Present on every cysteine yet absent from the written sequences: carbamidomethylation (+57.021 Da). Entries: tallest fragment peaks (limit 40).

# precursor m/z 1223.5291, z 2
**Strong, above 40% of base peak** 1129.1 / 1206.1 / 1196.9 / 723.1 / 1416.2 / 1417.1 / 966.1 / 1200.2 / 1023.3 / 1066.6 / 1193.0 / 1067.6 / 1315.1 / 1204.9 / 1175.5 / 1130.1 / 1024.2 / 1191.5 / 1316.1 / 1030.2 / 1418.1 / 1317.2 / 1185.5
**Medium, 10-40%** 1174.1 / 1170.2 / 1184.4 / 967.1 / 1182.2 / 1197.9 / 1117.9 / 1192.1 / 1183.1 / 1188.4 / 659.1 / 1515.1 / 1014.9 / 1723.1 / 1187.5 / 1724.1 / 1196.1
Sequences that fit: {"VVDSPCCLVTGEYGWSANM[Oxidation]ER": "high, 90%"}
Modified residues: oxidation on M19; Formula: C102H156N28O36S3; Monoisotopic mass: 2445.0399 Da; Error: +1.5 ppm; Backbone bonds with an ion: 7 of 20
What each peak is: 1129.1: y(9) | 723.1: y(6) | 1416.2: y(12) | 1417.1: y(12) 13C | 966.1: y(8) | 1023.3: y(17)^2 | 1066.6: y(18)^2 | 1315.1: y(11) | 1130.1: y(9) 13C | 1316.1: y(11) 13C | 1030.2: b(9) | 1170.2: b(11)-H2O | 967.1: y(8) 13C

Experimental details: The protein sample was treated with trypsin for digestion. Fragmentation: CID. Low-resolution MS/MS; allow 0.5 m/z on fragment masses.